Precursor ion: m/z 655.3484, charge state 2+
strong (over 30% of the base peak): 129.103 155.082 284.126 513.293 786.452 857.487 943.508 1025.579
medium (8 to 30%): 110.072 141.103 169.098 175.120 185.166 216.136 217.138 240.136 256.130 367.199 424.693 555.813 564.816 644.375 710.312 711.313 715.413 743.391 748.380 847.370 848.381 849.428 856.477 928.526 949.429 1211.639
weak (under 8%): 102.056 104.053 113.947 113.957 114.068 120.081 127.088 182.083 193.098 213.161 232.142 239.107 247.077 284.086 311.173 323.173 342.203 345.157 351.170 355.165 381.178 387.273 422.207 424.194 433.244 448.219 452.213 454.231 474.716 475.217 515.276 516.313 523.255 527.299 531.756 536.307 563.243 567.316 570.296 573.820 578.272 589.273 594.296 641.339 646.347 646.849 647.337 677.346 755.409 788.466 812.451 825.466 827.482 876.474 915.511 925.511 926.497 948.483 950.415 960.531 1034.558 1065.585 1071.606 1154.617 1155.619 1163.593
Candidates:
1. MINRIDLSKGY: 0.90
Mods: none | Calculated mass: 1308.6860 Da | Mass error: -2.9 ppm | Cleavages seen: 7 of 10 | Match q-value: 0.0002 | Source protein: D-isomer specific 2-hydroxyacid dehydrogenase, NAD-binding domain conserved site (DEACI_1960, A0A8S0W476) | Residues: 302-312 | Precursor neutral mass: 1308.682 Da
Peaks accounted for: imm(M) 104.053, y1 182.083, a2 217.138, y2 239.107, y3 367.199, y4 454.231, b4 515.276, b9-H2O++ 527.299, b9++ 536.307, b10-H2O++ 555.813, b10++ 564.816, y5 567.316, parent-H2O++ 646.347, parent-H2O++ iso1 646.849, b6 743.391, b7 856.477, a8 915.511, b8 943.508, y9 1065.585, b9 1071.606
Probable second peptide in the scan: MDLTHFDSEGR (2+), giving y1 175.120, y2 232.142, b2 247.077, y4 448.219, y5 563.243, y6 710.312, y7 847.370

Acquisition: Organism: Acididesulfobacillus acetoxydans. Acididesulfobacillus acetoxydans, an acidophilic sulfate reducer, was grown with nitrate or sulfate as electron acceptor to find enzymes of dissimilatory nitrate reduction to ammonium. Comparative proteomics of four biological replicates per condition was performed. Experimental condition: strain: DSM 29876; material: cells; medium: anoxic basal medium with glycerol and yeast extract; time: mid-exponential phase; treatment: sulfate as electron acceptor (20 mM sulfate). Protease for the digest: trypsin. Measured on Orbitrap Exploris 480 (HCD).